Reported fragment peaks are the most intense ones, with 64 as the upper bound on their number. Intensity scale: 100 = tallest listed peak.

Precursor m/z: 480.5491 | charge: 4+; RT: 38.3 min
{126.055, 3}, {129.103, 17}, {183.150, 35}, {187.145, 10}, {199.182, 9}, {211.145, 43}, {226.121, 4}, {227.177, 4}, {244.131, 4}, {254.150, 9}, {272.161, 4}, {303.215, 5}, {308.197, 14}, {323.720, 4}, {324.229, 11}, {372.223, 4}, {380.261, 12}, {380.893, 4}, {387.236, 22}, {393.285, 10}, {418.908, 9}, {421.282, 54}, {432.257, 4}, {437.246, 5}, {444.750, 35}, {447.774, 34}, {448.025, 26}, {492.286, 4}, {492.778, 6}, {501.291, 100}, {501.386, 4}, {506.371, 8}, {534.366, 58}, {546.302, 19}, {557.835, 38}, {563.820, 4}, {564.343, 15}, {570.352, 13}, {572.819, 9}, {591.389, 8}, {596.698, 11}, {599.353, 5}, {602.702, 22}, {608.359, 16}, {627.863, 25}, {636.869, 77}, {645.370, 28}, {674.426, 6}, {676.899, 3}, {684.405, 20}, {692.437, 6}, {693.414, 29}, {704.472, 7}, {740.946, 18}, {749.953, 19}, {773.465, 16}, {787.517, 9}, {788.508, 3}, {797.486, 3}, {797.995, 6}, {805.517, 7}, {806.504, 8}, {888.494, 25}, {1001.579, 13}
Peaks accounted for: 303.215 -> y2+; 432.257 -> y3+; 546.302 -> y4+; 645.370 -> y5+; 773.465 -> y6+; 387.236 -> y6++; 888.494 -> y7+; 444.750 -> y7++; 1001.579 -> y8+; 501.291 -> y8++; 557.835 -> y9++; 372.223 -> y9+++; 608.359 -> y10++; 636.869 -> y11++; 693.414 -> y12++; 749.953 -> y13++; 570.352 -> y15+++; 602.702 -> y16+++; 211.145 -> b2+; 308.197 -> b3+; 421.282 -> b4+; 534.366 -> b5+; 704.472 -> b7+; 805.517 -> b8+; 129.103 -> y1-H2O+; 492.286 -> y8-H2O++; 492.778 -> y8-NH3++; 599.353 -> y10-H2O++; 627.863 -> y11-H2O++; 684.405 -> y12-H2O++; 740.946 -> y13-H2O++; 797.486 -> y14-H2O++; 787.517 -> b8-H2O+; 183.150 -> a2+; 393.285 -> a4+; 506.371 -> a5+; 199.182 -> int. LI-CO; 227.177 -> int. LI; 244.131 -> int. DK; 254.150 -> int. LGT-H2O; 272.161 -> int. LGT; 324.229 -> int. PLI; 591.389 -> int. PPLILG; 797.995 -> y14-H2O++ M+1
Best candidate: IPPLILGTILDKVNERK (very strong, 99%)
Modified residues: none
Elemental formula: C88H155N23O24
Intensity explained: 83%
Bonds covered: 15 of 16
Source protein: Proteasome-activating nucleotidase (pan, Q6LWR0)
Location: 67-83

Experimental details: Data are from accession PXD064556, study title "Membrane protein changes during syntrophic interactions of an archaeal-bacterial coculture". The study covers Nitratidesulfovibrio vulgaris str. Hildenborough and Methanococcus maripaludis S2. The sample: treatment: monoculture; material: whole cells; medium: CCMA medium, anaerobic, 37 °C; time: stationary phase. Protein cleavage by trypsin. Acquisition details: instrument Orbitrap Exploris 480, fragmentation HCD.